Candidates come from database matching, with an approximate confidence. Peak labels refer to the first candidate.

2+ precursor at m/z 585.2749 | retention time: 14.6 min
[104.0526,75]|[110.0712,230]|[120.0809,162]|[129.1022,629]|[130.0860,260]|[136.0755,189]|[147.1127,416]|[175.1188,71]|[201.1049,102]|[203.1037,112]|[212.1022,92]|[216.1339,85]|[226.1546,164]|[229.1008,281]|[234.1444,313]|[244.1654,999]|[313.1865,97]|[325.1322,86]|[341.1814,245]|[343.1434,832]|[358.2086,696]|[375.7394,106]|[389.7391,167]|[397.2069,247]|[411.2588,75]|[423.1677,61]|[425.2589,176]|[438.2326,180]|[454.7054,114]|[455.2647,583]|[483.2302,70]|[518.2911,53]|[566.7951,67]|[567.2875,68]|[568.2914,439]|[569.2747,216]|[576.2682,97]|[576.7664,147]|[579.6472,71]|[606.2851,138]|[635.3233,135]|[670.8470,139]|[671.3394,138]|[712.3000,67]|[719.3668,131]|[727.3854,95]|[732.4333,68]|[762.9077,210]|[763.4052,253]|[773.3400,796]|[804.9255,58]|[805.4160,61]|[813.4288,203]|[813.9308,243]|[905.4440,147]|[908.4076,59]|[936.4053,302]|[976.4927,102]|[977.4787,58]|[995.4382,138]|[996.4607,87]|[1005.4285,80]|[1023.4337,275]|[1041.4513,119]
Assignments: 147.1127 y1; 234.1444 y2; 397.2069 y3; 712.3000 y6; 483.2302 y8^2; 773.3400 b7; 936.4053 b8; 1023.4337 b9; 129.1022 y1-18; 130.0860 y1-17; 216.1339 y2-18; 1005.4285 b9-18; 908.4076 a8; 995.4382 a9; 576.2682 p-18^2; 576.7664 p-17^2; 120.0809 immonium F; 136.0755 immonium Y
Matches:
1) FGPRPCDYSK - 99%
Formula: C52H76N14O15S
Calculated monoisotopic mass: 1168.5335 Da
Matched intensity: 33%
Cleavages seen: 5 of 9
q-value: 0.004
Measured neutral mass: 1168.535 Da
Specificity: one end was not made by the enzyme

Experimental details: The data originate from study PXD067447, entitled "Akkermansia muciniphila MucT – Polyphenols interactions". This sample is of Akkermansia muciniphila ATCC BAA-835 origin. The sample: strain: MucT (ATCC BAA-835); material: cells; medium: basal medium; treatment: vehicle control; time: 21 h. Proteins were proteolysed with trypsin. For these measurements the instrument was Orbitrap Exploris 480 and fragmentation was done by HCD.